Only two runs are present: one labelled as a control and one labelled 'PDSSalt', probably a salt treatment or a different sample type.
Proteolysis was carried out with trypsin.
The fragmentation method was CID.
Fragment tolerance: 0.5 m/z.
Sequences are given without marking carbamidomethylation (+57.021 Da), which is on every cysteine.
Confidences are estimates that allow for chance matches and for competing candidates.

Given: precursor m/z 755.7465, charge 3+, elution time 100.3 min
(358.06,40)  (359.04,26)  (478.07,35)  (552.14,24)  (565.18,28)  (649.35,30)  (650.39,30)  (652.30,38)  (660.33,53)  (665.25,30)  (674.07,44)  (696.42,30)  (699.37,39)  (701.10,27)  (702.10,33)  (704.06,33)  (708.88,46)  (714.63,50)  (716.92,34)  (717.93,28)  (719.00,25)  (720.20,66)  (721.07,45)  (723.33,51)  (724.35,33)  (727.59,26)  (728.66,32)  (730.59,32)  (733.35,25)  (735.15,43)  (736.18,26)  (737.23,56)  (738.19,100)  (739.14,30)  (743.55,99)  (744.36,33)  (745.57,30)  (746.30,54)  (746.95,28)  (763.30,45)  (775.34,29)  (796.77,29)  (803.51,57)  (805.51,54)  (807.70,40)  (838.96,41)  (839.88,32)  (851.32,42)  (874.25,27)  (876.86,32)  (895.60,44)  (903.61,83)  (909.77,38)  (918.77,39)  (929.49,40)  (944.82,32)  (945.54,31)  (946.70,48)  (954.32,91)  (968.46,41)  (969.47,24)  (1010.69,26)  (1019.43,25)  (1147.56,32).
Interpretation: NFDVLAGPLVSLAYPLYASVR [90%]
PTMs: none | Formula: C107H165N25O29 | Theoretical neutral mass: 2264.2205 Da | Precursor error: -1.2 ppm | Bond coverage: 7 of 20 | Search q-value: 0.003 | Residues whose order the peaks leave open: N1-D3, P8-A13, P15-R21
Identified fragments: 649.35 [b13++]; 660.33 [b6]; 775.34 [y14++]; 803.51 [y15++]; 805.51 [y7]; 838.96 [y16++]; 895.60 [y17++]; 945.54 [y18++]; 968.46 [y8]; 969.47 [y8 iso1]